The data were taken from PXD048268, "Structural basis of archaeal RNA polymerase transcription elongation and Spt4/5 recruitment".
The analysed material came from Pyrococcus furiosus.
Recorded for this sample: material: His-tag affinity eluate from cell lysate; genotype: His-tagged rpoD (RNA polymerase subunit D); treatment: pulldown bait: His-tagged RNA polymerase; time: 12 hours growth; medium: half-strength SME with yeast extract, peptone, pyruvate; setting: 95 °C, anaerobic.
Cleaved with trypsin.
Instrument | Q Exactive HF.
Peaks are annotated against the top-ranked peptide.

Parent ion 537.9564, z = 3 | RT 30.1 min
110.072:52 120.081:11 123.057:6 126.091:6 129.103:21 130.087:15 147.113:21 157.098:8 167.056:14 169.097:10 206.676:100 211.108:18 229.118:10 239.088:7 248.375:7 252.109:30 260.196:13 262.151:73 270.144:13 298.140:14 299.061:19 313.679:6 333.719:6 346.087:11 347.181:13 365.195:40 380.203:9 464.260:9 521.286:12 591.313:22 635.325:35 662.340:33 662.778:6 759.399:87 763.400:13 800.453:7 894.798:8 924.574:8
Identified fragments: y(1) +K = 147.113; y(2) +I = 260.196; y(6) = 763.400; b(2) +HN = 252.109; b(3) +I = 365.195; b(4) +V = 464.260; b(5) +G = 521.286; b(6) +N = 635.325; y(1)-H2O = 129.103; y(1)-NH3 = 130.087; y(7)-CH4SO = 800.453; b(3)-H2O = 347.181; immonium H = 110.072
Leading candidate: HNIVGNLTM(+15.99)EQVIK
Certainty: near certain
Elemental formula: C69H118N20O22S | Calculated monoisotopic mass: 1610.8450 Da | Intensity explained: 36% | Cleavages seen: 8 of 13 | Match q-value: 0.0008 | Species: Pyrococcus furiosus | Observed mass: 1610.847 Da